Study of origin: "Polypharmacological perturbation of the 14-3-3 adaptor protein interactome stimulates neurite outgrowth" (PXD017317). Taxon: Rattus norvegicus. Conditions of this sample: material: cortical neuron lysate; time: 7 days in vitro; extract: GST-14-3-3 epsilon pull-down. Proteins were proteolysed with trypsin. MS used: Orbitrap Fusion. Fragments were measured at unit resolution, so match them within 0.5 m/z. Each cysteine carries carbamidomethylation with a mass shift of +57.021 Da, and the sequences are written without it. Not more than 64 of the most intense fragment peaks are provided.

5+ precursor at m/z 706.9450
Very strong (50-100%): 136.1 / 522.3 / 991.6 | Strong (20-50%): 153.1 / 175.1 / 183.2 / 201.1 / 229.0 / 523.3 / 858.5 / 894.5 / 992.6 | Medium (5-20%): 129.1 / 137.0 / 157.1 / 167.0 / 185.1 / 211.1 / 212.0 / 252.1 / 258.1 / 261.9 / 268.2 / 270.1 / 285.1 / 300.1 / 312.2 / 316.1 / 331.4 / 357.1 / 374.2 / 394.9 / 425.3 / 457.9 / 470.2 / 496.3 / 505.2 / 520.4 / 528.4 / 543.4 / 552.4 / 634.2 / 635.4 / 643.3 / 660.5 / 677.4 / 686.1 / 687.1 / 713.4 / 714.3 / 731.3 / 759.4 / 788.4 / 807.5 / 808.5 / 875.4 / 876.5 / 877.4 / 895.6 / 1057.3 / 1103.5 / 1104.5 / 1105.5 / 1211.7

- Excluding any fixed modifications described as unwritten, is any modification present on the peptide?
  No reportable modification.

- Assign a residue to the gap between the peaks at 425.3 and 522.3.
  Measured gap 97.0 versus residue mass 97.1: a match to proline (P).

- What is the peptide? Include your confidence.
  AGDNSQSAYIPMSPGPHHFDPLGYPSTALPIHR - almost certain

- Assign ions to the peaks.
  175.1: y1; 312.2: y2; 425.3: y3; 522.3: y4; 635.4: y5; 807.5: y7; 894.5: y8; 991.6: y9; 496.3: y9 2+; 1211.7: y11; 129.1: b2; 731.3: b8; 876.5: y8-H2O; 136.1: Imm-Y; 523.3: y4 isotope; 895.6: y8 isotope; 992.6: y9 isotope